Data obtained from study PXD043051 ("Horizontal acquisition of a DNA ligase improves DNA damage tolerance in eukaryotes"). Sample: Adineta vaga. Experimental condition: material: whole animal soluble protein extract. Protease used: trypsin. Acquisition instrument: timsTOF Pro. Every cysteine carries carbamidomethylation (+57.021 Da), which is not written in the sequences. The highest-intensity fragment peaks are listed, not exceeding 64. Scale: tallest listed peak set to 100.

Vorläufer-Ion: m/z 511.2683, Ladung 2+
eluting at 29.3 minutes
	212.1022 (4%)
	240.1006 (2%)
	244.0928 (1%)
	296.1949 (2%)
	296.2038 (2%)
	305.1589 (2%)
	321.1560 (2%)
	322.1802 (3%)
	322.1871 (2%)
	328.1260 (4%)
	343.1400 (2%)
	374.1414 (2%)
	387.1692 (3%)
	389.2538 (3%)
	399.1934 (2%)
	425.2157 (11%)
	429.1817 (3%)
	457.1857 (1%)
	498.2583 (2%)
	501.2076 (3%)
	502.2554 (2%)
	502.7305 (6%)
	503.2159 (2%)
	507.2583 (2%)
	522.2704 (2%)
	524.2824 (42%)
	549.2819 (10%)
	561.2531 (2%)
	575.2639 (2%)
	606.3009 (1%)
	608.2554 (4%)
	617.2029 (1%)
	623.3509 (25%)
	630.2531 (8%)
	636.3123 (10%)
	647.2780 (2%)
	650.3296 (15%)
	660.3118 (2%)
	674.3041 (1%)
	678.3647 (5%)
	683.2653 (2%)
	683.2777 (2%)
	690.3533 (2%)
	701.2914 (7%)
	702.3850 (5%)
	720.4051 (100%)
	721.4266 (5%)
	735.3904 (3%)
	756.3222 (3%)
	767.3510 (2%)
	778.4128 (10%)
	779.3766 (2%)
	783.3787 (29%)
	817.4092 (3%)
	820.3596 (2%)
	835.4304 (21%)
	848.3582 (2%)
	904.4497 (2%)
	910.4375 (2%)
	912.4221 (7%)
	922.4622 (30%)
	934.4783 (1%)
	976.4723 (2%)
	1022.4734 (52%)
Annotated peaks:
  296.19 PVV internal
  321.16 y2-NH3
  425.22 y3
  498.26 b5
  507.26 y4-NH3
  524.28 y4
  623.35 y5
  720.41 y6
  835.43 y7
  904.45 y8-H2O
  922.46 y8
ID: VSDPVVSYR
P(correct): 99%
Chemical formula: C45H72N12O15 | Error: -1.9 ppm | Matched intensity: 48% | Bond coverage: 6 of 8 | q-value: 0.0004 | Neutral mass: 1020.522 Da | Order taken from the database: S7-R9